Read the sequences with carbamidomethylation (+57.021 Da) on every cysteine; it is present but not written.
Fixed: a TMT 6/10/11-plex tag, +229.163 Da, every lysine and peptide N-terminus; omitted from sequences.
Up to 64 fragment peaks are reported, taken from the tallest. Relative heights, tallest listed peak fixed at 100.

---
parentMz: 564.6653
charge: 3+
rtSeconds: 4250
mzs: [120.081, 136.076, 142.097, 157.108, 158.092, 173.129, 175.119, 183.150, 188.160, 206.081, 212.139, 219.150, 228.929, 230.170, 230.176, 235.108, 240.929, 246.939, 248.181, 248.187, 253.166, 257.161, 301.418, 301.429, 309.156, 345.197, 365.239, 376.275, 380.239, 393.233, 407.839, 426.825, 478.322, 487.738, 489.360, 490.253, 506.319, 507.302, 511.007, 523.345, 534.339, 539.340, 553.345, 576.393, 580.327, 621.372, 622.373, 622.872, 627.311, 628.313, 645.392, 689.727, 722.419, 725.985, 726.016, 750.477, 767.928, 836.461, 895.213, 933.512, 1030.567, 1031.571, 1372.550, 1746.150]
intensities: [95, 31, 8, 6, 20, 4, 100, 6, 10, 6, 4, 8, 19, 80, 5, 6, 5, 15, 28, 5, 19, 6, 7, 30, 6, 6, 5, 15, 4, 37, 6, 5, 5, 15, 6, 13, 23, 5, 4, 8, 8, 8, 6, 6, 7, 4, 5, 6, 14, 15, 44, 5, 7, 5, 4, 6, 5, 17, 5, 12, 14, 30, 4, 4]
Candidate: YLRPPNTSLFVR
Assignment confidence: 99%
Runners-up: -
Molecular formula: C76[13C]4H127N20[15N]O19 | Precursor mass error: +1.1 ppm | Matched intensity: 57% | Precursor neutral mass: 1690.974 Da | Order taken from the database: L9-V11
Annotation:
ion	m/z
Imm-F	120.081
Imm-Y	136.076
y1-H2O	157.108
y1-NH3	158.092
y1	175.119
cleaved tag	230.170
y2-NH3	257.161
internal-PPN	309.156
a1	365.239
b4++	380.239
b1	393.233
a2	478.322
b2	506.319
y4	534.339
y5	621.372
b3-NH3	645.392
y6	722.419
y7	836.461
y8	933.512
y9	1030.567

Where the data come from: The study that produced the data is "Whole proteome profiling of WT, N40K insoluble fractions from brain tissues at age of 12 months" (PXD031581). This sample is of Mus musculus origin. Sample details: run type: fraction series; material: hippocampus; time: 12 months of age; extract: RIPA-insoluble fraction (8 M urea, 2% SDS); tmt mix: wild type and N40K transgenic; fraction: 25. Peptides were produced with trypsin as the protease. Acquired on Q Exactive HF with HCD.